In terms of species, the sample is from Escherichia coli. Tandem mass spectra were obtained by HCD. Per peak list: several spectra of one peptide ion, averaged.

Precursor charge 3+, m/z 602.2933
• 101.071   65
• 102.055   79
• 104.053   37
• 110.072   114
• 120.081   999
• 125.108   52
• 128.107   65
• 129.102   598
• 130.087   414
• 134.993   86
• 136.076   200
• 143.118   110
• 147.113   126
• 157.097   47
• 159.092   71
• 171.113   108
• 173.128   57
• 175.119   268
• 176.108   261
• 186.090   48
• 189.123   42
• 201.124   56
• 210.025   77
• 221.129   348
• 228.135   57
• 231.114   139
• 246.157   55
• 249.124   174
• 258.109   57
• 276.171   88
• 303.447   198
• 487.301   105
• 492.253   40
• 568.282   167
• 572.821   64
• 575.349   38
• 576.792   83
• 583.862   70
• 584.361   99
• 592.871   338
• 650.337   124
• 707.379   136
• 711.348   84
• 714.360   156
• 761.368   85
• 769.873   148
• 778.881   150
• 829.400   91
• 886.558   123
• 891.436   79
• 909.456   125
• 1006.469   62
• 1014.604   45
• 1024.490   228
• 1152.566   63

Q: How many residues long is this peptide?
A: 15 residues long.

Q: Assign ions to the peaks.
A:
| m/z | ion |
|---|---|
| 175.119 | y1 +R |
| 246.157 | y2 +A |
| 487.301 | y4 +QL |
| 707.379 | y6 +GY |
| 909.456 | y7 +W[+15.9949] |
| 1024.490 | y8 +D |
| 1152.566 | y9 +K |
| 576.792 | y9(2+) |
| 714.360 | y12(2+) +GAF |
| 778.881 | y13(2+) +E |
| 829.400 | y14(2+) +T |
| 249.124 | b2 +FT |
| 1006.469 | y8-H2O |
| 568.282 | y9-NH3(2+) |
| 769.873 | y13-H2O(2+) |
| 231.114 | b2-H2O |
| 221.129 | a2 |
| 258.109 | EGA internal |
| 276.171 | FK internal |
| 101.071 | immonium Q |
| 102.055 | immonium E |
| 120.081 | immonium F |
| 136.076 | immonium Y |
| 159.092 | immonium W |

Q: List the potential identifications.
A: FTEGAFKDW[+15.9949]GYQLAR
Estimated confidence: confident, 99%

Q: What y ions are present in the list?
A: y1, y2, y4, y6, y7, y8, y9, y12, y13 and y14.

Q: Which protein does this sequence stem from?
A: Isocitrate dehydrogenase [NADP] (icd, P08200), residues 236 to 250.

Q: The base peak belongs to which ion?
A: That peak, m/z 120.081, is immonium F: the immonium ion of phenylalanine.

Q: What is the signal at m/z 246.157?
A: The peak at m/z 246.157 is the ion y2, which here means the last 2 residues (AR), charge 1+.